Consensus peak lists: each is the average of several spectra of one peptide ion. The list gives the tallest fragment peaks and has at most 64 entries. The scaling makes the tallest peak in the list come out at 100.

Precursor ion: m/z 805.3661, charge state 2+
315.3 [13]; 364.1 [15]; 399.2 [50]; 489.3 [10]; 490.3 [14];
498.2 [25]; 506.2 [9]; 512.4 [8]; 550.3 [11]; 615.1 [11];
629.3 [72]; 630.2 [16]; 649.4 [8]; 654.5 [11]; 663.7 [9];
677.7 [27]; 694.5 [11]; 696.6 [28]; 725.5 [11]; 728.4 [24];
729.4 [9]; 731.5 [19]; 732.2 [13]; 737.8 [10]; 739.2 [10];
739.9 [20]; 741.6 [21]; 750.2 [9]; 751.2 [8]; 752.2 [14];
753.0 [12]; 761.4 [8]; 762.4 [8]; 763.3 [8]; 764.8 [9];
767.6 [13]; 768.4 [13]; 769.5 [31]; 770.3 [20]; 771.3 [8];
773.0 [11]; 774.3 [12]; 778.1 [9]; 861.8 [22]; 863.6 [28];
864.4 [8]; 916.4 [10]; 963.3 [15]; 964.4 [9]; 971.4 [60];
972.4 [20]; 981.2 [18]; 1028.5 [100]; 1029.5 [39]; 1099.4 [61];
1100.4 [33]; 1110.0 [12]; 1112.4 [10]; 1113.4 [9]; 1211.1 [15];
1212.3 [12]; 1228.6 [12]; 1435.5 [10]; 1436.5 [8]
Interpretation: MSYEAGWGVMVSHR [99%]
Chemical formula: C70H104N20O20S2
Monoisotopic mass: 1608.7177 Da
Share of listed intensity explained: 54%
Backbone bonds with an ion: 10 of 13
Species: Schizosaccharomyces pombe
Residues the ladder does not order: S2-Y3, W7-G8, S12-H13
Peak labels:
mz,ion
364.1,b3-18
399.2,y3
498.2,y4
550.3,y10^2+
629.3,y5
630.2,y5 isotope
728.4,y6
729.4,y6 isotope
739.9,y13^2+
963.3,b9-18
964.4,b9-18 isotope
971.4,y8
972.4,y8 isotope
981.2,b9
1028.5,y9
1029.5,y9 isotope
1099.4,y10
1100.4,y10 isotope
1112.4,b10
1228.6,y11
1435.5,b13
1436.5,b13 isotope

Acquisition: Sampled organism(s): Schizosaccharomyces pombe. Peptides were fragmented with CID. Fragment masses are of low resolution, good to about 0.5 m/z.